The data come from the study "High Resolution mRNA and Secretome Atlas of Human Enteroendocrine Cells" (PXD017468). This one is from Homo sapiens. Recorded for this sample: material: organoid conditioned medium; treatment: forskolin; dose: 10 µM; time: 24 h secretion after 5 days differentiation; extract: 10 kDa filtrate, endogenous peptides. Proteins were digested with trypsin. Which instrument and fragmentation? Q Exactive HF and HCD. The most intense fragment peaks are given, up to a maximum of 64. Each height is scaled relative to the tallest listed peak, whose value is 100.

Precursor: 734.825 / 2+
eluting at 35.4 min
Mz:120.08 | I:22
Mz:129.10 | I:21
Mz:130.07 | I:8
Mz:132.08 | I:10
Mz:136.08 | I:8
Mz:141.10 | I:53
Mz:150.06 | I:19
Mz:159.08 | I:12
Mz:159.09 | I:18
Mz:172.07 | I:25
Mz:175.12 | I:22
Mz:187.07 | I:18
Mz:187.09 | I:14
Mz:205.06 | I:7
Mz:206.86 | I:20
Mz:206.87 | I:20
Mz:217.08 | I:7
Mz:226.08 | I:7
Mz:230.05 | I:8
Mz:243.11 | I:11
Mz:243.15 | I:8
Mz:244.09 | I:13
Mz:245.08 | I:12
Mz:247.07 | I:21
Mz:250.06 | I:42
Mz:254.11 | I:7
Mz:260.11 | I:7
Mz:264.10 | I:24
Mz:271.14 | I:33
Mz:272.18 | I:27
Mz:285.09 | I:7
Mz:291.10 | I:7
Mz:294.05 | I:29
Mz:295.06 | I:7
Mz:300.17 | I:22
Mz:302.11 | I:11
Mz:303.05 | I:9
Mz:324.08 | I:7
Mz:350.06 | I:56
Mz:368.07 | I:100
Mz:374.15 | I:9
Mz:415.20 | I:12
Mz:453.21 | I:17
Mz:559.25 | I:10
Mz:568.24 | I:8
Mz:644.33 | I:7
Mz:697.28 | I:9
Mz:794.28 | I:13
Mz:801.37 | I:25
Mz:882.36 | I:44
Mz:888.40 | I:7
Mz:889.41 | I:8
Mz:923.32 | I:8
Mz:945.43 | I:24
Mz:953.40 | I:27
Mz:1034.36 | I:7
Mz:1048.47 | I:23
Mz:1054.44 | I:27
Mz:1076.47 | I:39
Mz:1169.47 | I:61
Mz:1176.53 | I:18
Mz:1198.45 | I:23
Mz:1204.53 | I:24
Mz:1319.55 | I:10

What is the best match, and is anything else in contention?
1. LWDTAGQEDYDR (99%)

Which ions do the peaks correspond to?
y1: 175.12
y3: 453.21
y4: 568.24
y5: 697.28
y7: 882.36
y8: 953.40
y9: 1054.44
y10: 1169.47
b2: 300.17
b3: 415.20
a2: 272.18
immonium Y: 136.08
immonium W: 159.09

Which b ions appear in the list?
b2 and b3.

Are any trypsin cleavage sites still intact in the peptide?
No, none.

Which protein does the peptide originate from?
Transforming protein RhoA (RHOA, P61586), residues 57 to 68 (not unique: other genes encoding it, 5).